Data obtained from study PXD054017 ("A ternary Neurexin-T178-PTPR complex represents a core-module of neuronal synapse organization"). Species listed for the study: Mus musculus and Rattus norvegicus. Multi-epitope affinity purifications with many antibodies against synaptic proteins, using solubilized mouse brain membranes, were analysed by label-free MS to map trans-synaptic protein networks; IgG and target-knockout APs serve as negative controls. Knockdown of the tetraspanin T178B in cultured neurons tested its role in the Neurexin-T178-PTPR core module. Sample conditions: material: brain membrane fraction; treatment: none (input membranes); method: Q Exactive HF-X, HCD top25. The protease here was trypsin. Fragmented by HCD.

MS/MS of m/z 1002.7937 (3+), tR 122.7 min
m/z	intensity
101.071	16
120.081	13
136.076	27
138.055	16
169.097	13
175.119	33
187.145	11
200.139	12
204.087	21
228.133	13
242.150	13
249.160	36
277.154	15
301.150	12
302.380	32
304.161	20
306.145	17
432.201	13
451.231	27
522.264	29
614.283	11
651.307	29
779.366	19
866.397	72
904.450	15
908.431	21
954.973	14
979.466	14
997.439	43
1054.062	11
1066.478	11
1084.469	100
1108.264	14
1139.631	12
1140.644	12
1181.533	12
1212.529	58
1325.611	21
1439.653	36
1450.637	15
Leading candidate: YLTDQSSLASDAESVNLQSMSQEAFER 99%
Molecular formula: C125H196N34O50S
Calculated monoisotopic mass: 3005.3560 Da
Error: +1.1 ppm
Explained intensity: 76%
Backbone bonds with an ion: 16 of 26
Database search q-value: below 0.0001
Explained peaks:
| m/z | ion |
|---|---|
| 175.12 | y1 +R |
| 304.16 | y2 +E |
| 451.23 | y3 +F |
| 522.26 | y4 +A |
| 651.31 | y5 +E |
| 779.37 | y6 +Q |
| 866.40 | y7 +S |
| 997.44 | y8 +M |
| 1084.47 | y9 +S |
| 1212.53 | y10 +Q |
| 1325.61 | y11 +L |
| 1439.65 | y12 +N |
| 277.15 | b2 +YL |
| 908.43 | b8 |
| 979.47 | b9 +A |
| 1181.53 | b11 +SD |
| 1450.64 | b14-H2O |
| 249.16 | a2 |
| 200.14 | internal NL-CO |
| 228.13 | internal NL |
| 242.15 | internal LQ |
| 301.15 | internal SVN |
| 101.07 | Q immonium |
| 120.08 | F immonium |
| 136.08 | Y immonium |